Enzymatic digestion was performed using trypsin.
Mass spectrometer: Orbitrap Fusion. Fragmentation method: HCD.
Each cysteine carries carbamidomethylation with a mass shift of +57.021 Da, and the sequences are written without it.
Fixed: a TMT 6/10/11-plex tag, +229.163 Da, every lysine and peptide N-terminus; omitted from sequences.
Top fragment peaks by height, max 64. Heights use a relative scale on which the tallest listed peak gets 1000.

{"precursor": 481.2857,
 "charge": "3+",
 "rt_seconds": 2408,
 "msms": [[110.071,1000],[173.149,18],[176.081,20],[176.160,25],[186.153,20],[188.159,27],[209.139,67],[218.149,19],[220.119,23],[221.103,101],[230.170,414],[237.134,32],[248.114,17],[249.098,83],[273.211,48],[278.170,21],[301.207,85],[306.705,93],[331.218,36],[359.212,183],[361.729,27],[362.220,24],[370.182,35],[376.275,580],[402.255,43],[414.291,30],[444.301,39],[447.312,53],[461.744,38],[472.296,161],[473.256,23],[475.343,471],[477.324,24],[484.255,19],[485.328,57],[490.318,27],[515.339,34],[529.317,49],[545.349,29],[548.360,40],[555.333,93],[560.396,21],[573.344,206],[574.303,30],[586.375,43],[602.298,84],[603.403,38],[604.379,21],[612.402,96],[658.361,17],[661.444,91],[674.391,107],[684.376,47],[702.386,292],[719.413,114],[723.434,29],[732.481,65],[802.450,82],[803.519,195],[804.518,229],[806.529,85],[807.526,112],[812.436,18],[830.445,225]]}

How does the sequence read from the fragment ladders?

The precursor m/z of 481.2857 at charge 3+ translates to a neutral mass of 1440.835 Da.

y-ion series, C-terminus onward, starting at 19.018 (water plus a proton):
y1 376.275: +357.257 = K(+229.16)
y2 475.343: +99.068 = V
y3 612.402: +137.059 = H
Subtracting the last y ion from MH+: 829.44 = a gap, not read here

For the b series, read from the N-terminus and start from a proton (1.007):
b1 359.212: +358.205 = E with the terminal +229.16
b2 472.296: +113.084 = L/I
b3 573.344: +101.048 = T
b4 702.386: +129.042 = E
b5 830.445: +128.059 = Q
MH+ minus water minus the last b ion: 593.39 = a gap, not read here

The sequence assigned to this spectrum is ELTEQHVK, and its computed mass is 1440.834 Da. The masses do not tell L from I, so that choice is not read from the ladders.

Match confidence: 99%
Peak identities: 110.071 imm. H, 209.139 HV-CO internal, 230.170 whole tag, 237.134 HV internal, 306.705 y3++, 331.218 a1+, 359.212 b1+, 362.220 y4-NH3++, 376.275 y1+, 444.301 a2+, 472.296 b2+, 475.343 y2+, 484.255 b6++, 545.349 a3+, 555.333 b3-H2O+, 573.344 b3+, 612.402 y3+, 674.391 a4+, 684.376 b4-H2O+, 702.386 b4+, 723.434 y4-NH3+, 802.450 a5+, 812.436 b5-H2O+, 830.445 b5+